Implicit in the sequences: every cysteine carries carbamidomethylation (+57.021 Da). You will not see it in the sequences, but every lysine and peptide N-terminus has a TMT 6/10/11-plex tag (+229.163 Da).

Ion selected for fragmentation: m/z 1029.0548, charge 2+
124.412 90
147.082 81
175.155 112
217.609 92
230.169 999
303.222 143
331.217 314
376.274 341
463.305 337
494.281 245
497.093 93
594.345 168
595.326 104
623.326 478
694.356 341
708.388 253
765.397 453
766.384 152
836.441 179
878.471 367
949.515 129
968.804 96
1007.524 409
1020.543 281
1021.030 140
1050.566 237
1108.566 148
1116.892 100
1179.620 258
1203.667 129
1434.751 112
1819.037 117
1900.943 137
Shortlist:
1) TYEAALETIQNMSK (very strong, 99%)
Matched intensity: 79%; Bond coverage: 13 of 13; Neutral mass: 2056.095 Da; Stretches of unproven order: none
Peak labels: 230.17 intact tag | 303.22 a1 | 331.22 b1 | 376.27 y1 | 463.31 y2 | 494.28 b2 | 594.35 y3 | 595.33 a3 | 623.33 b3 | 694.36 b4 | 708.39 y4 | 765.40 b5 | 836.44 y5 | 878.47 b6 | 1007.52 b7 | 1020.54 p-NH3^2 | 1050.57 y7 | 1108.57 b8 | 1179.62 y8

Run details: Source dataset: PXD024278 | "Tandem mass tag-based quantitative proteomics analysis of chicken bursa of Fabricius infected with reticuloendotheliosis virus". Source organism: Gallus gallus. The study examines how reticuloendotheliosis virus infection changes the proteome of the chicken bursa of Fabricius over time. Uninfected control chickens were compared with chickens 7, 14, 21 and 28 days after intraperitoneal infection, three chickens per group, using TMT labelling with all groups pooled in each multiplexed set. Experimental condition: strain: specific-pathogen-free chicken; material: bursa of Fabricius; fraction: 5. Cleaved with trypsin. Acquired on Q Exactive Plus with HCD.